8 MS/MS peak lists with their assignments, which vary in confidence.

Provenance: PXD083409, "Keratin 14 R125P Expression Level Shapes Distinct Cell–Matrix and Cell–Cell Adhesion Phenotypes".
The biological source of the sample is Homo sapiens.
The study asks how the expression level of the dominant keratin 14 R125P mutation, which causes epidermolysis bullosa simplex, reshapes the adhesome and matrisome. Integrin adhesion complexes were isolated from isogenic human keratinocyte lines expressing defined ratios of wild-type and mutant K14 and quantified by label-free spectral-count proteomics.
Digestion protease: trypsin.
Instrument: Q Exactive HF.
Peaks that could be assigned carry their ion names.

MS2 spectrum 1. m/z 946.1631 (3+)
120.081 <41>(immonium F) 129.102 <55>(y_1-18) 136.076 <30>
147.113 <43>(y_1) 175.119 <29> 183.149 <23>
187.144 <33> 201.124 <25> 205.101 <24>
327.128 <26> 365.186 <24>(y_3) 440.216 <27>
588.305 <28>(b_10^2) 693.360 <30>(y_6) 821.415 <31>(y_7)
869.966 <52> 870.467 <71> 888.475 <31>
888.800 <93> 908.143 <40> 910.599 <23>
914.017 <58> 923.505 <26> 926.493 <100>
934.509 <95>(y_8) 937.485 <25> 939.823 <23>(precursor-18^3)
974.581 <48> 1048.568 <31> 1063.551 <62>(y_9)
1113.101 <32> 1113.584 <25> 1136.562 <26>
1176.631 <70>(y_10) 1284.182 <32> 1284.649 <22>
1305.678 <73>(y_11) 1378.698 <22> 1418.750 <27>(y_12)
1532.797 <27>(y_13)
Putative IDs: {"SEVTDLRRAFQNLEIELQSQLAM[Oxidation]K at M+1": "leaning", "SEISELRRTM[Oxidation]QALEIELQSQLSMK": "doubtful"}
Precursor neutral mass: 2835.467 Da (M+1 peak)

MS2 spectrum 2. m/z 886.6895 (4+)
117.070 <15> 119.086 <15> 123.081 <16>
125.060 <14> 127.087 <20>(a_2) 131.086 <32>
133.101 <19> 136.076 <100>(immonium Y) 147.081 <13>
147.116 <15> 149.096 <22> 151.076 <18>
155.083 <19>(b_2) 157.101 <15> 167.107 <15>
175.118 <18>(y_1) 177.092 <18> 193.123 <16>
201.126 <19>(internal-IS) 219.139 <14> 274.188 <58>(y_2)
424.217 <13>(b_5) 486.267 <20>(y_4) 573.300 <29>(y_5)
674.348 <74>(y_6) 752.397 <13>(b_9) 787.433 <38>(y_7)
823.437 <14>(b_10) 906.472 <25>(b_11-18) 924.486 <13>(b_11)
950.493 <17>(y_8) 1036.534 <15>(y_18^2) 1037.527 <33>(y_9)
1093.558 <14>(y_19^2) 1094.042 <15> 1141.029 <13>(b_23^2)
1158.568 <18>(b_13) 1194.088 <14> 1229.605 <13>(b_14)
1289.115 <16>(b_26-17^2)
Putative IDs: {"GPP[Oxidation]GVSGALATYAAENSDSFRSELISYLTSPDVR": "leaning"}
Precursor neutral mass: 3542.729 Da

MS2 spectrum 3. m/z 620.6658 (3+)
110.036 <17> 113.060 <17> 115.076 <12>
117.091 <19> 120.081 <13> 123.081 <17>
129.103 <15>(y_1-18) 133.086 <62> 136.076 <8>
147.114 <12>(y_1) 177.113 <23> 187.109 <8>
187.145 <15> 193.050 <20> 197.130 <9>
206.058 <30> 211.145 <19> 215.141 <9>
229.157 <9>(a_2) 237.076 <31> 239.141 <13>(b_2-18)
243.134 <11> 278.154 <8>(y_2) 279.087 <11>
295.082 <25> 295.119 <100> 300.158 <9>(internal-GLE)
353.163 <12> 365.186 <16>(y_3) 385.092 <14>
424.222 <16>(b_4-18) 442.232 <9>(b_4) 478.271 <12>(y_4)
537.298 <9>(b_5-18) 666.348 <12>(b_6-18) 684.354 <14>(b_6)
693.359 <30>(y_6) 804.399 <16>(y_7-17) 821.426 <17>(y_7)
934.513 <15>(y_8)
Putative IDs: {"[Acetyl]-TLQGLEIELQSQLSMK": "doubtful", "[Acetyl]-TIQGLEIELQSQLSMK": "doubtful"}
Precursor neutral mass: 1858.976 Da

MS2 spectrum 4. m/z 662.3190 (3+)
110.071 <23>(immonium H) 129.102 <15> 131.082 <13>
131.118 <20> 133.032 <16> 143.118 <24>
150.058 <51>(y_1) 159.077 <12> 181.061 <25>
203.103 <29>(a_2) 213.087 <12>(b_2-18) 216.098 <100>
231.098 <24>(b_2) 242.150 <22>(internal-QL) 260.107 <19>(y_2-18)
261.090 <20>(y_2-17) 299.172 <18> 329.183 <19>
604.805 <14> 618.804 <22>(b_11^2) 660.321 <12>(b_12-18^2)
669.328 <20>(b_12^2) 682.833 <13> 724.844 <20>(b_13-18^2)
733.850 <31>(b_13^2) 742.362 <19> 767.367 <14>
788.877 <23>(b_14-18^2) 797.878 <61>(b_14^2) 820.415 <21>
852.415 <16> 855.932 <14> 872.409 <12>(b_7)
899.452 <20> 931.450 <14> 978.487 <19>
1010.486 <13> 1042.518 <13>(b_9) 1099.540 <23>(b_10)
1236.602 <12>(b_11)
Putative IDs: {"TEELNREVAGHTEQLQM": "confident"}
Calculated monoisotopic mass: 1983.9320 Da
Bond coverage: 9 of 16
Precursor neutral mass: 1983.935 Da

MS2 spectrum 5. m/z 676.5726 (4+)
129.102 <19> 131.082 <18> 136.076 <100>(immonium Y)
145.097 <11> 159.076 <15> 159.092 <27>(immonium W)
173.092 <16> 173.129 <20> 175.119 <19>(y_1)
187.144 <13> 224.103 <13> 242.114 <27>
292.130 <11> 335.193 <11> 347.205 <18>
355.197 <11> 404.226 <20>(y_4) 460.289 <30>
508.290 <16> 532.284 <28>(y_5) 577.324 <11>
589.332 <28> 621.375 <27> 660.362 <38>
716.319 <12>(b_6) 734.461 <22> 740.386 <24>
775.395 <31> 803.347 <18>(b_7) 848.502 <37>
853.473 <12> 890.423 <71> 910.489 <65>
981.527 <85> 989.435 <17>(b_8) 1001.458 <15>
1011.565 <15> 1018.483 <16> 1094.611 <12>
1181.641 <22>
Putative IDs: {"[Acetyl]-SRTEAESWYQTKYEELQQTAGR": "doubtful"}
Precursor neutral mass: 2702.261 Da

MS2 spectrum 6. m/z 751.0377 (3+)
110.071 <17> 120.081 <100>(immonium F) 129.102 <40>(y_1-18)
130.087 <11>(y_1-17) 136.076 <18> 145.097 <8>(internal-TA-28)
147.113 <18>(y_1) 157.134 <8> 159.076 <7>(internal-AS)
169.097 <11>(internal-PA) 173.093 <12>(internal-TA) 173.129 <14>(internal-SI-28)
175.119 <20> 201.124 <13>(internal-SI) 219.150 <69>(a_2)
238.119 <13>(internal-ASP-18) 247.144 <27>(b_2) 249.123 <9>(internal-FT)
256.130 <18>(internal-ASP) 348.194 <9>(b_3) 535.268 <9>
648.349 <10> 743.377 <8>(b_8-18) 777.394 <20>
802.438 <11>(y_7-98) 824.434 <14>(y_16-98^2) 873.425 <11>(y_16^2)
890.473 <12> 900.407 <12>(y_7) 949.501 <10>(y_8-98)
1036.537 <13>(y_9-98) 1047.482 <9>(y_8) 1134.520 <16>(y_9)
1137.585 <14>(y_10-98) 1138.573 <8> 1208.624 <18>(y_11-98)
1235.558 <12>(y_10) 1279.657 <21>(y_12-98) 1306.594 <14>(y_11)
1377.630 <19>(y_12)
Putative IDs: {"VFTASPASIAATSFSEDT[Phospho]LKK": "leaning", "VFTASPASIAATSFS[Phospho]EDTLKK": "doubtful"}
Precursor neutral mass: 2250.091 Da

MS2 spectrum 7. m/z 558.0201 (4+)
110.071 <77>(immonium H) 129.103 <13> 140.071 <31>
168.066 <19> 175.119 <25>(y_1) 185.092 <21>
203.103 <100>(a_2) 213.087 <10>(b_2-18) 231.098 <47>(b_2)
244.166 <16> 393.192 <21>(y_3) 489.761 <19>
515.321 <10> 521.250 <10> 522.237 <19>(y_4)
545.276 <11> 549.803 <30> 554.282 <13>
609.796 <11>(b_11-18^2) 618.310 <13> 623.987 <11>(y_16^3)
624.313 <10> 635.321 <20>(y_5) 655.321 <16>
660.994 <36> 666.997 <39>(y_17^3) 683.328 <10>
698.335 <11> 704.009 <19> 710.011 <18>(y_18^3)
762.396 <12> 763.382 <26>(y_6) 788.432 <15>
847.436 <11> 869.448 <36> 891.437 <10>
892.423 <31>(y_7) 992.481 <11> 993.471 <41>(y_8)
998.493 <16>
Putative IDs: {"TEELNREVAGHTEQLQ[Deamidated]MSR": "fairly confident"}
Calculated monoisotopic mass: 2228.0492 Da
Bond coverage: 10 of 18
Precursor neutral mass: 2228.051 Da

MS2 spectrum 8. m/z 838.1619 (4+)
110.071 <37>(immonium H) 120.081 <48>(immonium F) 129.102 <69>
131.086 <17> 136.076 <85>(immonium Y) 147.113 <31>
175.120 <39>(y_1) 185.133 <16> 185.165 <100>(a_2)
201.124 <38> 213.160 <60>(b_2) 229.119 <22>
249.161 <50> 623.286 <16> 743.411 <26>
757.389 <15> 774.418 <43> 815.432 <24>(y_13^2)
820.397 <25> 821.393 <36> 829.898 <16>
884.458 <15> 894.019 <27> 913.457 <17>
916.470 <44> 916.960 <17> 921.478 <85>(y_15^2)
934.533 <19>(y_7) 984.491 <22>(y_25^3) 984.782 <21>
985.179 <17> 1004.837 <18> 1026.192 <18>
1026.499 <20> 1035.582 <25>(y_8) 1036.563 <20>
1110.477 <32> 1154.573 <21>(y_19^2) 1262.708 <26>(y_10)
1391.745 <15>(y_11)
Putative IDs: {"VLADPSDDTKGFFDPN[Deamidated]THENLTYLQLLER": "fairly confident"}
Calculated monoisotopic mass: 3348.6150 Da
Bond coverage: 10 of 28
Precursor neutral mass: 3348.618 Da